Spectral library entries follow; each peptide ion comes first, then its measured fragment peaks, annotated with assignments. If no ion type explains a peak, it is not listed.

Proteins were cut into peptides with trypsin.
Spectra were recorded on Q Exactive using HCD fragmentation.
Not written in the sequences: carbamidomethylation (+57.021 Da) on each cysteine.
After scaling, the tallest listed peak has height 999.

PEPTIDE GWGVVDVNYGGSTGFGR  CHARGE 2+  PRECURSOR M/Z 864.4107
120.081 <586> [imm. F]
136.075 <428> [imm. Y]
159.091 <168> [imm. W]
175.118 <576> [y1]
232.139 <246> [y2]
244.108 <463> [b2]
301.128 <541> [b3]
372.201 <476> [a4]
400.192 <444> [b4]
471.273 <267> [a5]
499.264 <173> [b5]
614.291 <192> [b6]
681.332 <219> [y7]
734.344 <171> [y15-NH3(2+)]
738.350 <686> [y8]
901.417 <616> [y9]
1015.453 <999> [y10]
1114.524 <412> [y11]
1229.547 <900> [y12]
1328.621 <974> [y13]
1484.693 <176> [y15]
P(correct): 0.99

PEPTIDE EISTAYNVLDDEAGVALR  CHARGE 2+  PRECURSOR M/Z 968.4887
136.075 <85> [imm. Y]
175.118 <240> [y1]
186.123 <119> [internal NV-CO]
214.118 <92> [internal NV]
215.138 <196> [a2]
243.133 <119> [b2]
278.112 <55> [internal YN]
288.202 <81> [y2]
312.155 <86> [b3-H2O]
359.238 <335> [y3]
377.181 <111> [internal YNV]
413.200 <122> [b4-H2O]
484.238 <238> [b5-H2O]
502.250 <88> [b5]
515.329 <206> [y5]
647.302 <65> [b6-H2O]
715.408 <160> [y7]
762.326 <57> [b7-NH3]
779.347 <49> [b7]
830.432 <221> [y8]
860.413 <123> [b8-H2O]
878.422 <102> [b8]
945.460 <541> [y9]
1058.543 <999> [y10]
1157.612 <349> [y11]
1254.626 <53> [y12-NH3]
1271.654 <560> [y12]
1417.701 <54> [y13-NH3]
1434.715 <504> [y13]
1505.753 <198> [y14]
1606.803 <64> [y15]
1693.831 <94> [y16]
P(correct): 0.99

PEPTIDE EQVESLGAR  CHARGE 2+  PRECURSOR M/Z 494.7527
72.081 <950> [imm. V]
84.045 <345> [imm. E-H2O]
86.097 <502> [imm. L/I]
101.071 <200> [imm. Q]
102.055 <327> [a1]
129.066 <426> [internal GA]
175.118 <318> [y1]
201.123 <141> [internal SL]
229.117 <201> [internal VE]
240.097 <957> [b2-H2O]
241.079 <120> [b2-NH3]
258.107 <370> [b2]
303.176 <496> [y3]
339.165 <354> [b3-H2O]
416.259 <218> [y4]
421.228 <85> [y8-H2O(2+)]
503.292 <808> [y5]
614.324 <154> [y6-H2O]
632.333 <999> [y6]
731.401 <803> [y7]
P(correct): 0.90

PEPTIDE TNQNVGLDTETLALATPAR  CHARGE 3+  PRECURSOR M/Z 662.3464
157.133 <94> [internal LA-CO]
171.112 <44> [internal GL]
175.118 <136> [y1]
185.128 <78> [internal LA]
187.144 <65> [internal TL-CO]
215.138 <57> [internal TL]
216.097 <84> [b2]
243.108 <65> [internal NQ]
305.685 <45> [y6-H2O(2+)]
326.180 <98> [y3-NH3]
343.207 <254> [y3]
444.254 <583> [y4]
458.196 <110> [b4]
497.282 <111> [y5-H2O]
515.291 <999> [y5]
529.272 <46> [a5]
540.239 <136> [b5-NH3]
557.265 <357> [b5]
610.366 <76> [y6-H2O]
614.289 <50> [b6]
628.375 <827> [y6]
681.401 <79> [y7-H2O]
699.411 <896> [y7]
727.372 <99> [b7]
812.497 <177> [y8]
842.392 <109> [b8]
913.542 <162> [y9]
1055.467 <47> [b10-NH3]
1072.480 <67> [b10]
1155.521 <235> [b11-H2O]
1173.532 <108> [b11]
1357.646 <41> [b13]
P(correct): 0.99

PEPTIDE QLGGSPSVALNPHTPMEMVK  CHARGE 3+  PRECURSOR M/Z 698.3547
147.112 <289> [y1]
184.071 <171> [internal GGS-H2O]
185.091 <165> [internal SP]
202.081 <173> [internal GGS]
214.154 <821> [a2]
224.138 <188> [b2-H2O]
225.122 <302> [b2-NH3]
242.149 <313> [b2]
282.144 <183> [b3-NH3]
355.196 <199> [internal PSVA]
426.196 <277> [b5-NH3]
526.256 <176> [y9-H2O(2+)]
535.260 <317> [y9(2+)]
648.823 <261> [y11(2+)]
671.353 <163> [b14-H2O(2+)]
680.349 <258> [b14(2+)]
684.342 <315> [y12(2+)]
692.350 <814> [precursor-H2O(3+)]
708.366 <167> [b8-H2O]
733.876 <219> [y13(2+)]
734.358 <770> [y6]
777.394 <257> [y14(2+)]
779.403 <226> [b9-H2O]
825.918 <999> [y15(2+)]
835.403 <489> [y7]
926.454 <486> [y18(2+)]
972.460 <211> [y8]
1006.529 <279> [b11-H2O]
1069.512 <918> [y9]
1183.553 <279> [y10]
1367.679 <181> [y12]
P(correct): 0.99